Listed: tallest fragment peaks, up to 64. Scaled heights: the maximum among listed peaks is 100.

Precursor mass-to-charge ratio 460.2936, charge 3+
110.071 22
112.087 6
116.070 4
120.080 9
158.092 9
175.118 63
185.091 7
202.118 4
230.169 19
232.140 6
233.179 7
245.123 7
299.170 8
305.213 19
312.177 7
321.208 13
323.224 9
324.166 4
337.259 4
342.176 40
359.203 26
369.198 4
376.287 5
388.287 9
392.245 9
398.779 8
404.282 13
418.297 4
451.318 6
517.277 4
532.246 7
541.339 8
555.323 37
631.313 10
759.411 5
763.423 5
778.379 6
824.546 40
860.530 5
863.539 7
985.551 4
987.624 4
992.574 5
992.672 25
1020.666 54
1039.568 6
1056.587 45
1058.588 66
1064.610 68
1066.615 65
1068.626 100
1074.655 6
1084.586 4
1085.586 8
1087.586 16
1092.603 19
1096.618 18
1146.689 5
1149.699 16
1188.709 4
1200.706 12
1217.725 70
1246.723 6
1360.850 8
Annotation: {"imm(R-NH3)": 112.087, "y1-NH3": 158.092, "y1": 175.118, "y2-NH3": 245.123, "whole tag": 305.213, "y3-NH3": 342.176, "y3": 359.203, "b1": 392.245, "y5": 555.323, "b2": 824.546, "y6": 987.624, "a4": 992.672, "b4": 1020.666}
Putative peptide: [TMTpro]-SK[TMTpro]PVPSR
Reliability: strong, 95%
Bond coverage: 4 of 6
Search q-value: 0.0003
Protein match: Protein FAM234A (Fam234a, Q8C0Z1)
Location: 37-43
Neutral mass: 1377.859 Da

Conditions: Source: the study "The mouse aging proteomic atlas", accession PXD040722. Taxonomy: Mus musculus. Conditions of this sample: strain: C57BL/6J; genotype: wild type; mixed in run: ages 6, 15, 24 and 30 months. The peptides result from digestion with trypsin. Instrument used: Orbitrap Fusion Lumos.